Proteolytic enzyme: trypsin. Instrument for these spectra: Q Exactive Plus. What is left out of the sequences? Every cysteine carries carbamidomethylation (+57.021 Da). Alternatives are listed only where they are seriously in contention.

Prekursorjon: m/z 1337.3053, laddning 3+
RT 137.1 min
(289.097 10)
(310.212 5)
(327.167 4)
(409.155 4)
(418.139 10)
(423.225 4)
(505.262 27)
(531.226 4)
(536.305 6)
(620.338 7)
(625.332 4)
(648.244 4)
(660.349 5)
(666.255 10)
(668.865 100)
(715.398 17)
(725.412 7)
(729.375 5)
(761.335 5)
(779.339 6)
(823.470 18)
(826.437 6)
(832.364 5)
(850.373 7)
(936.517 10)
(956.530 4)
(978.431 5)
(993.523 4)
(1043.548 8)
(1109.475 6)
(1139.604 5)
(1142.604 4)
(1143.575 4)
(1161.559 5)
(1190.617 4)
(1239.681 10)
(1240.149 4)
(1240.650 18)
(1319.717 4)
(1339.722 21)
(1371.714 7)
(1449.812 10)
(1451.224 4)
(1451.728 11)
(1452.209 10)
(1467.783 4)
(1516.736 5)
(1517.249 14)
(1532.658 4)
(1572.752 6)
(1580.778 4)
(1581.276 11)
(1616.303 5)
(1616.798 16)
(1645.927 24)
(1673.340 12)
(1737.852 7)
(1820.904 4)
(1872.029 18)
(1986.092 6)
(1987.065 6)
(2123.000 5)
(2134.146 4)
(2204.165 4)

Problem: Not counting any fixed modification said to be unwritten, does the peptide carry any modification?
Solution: No.

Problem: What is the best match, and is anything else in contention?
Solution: TFCQELAQMCYVSGMAFNPEPVLPPVSARPEQVEK
Assignment confidence: confident, 99%

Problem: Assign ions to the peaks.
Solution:
int(CQ)	289.097
int(PVL)	310.212
b3	409.155
int(CQE)	418.139
int(PEPV)	423.225
int(CQEL)	531.226
int(PEPVL)	536.305
y11^2+	620.338
b5-H2O	648.244
y12-NH3^2+	660.349
b5	666.255
y12^2+	668.865
y13^2+	725.412
y6	729.375
b6-H2O	761.335
b6	779.339
y15^2+	823.470
b7-H2O	832.364
b7	850.373
y17^2+	936.517
y8	956.530
b8	978.431
y18^2+	993.523
y9	1043.548
b9	1109.475
y10	1142.604
y11	1239.681
y23^2+	1240.149
y12-NH3	1319.717
y13	1449.812
y26^2+	1451.224
y26^2+ isotope	1451.728
y27^2+	1516.736
y27^2+ isotope	1517.249
y28^2+	1580.778
y28^2+ isotope	1581.276
y29^2+	1616.303
y29^2+ isotope	1616.798
y15	1645.927
y17	1872.029
y18	1986.092
y20	2204.165

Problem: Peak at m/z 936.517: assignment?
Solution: The peak at m/z 936.517 is the ion y17^2+, which here means the last 17 residues (PEPVLPPVSARPEQVEK), charge 2+.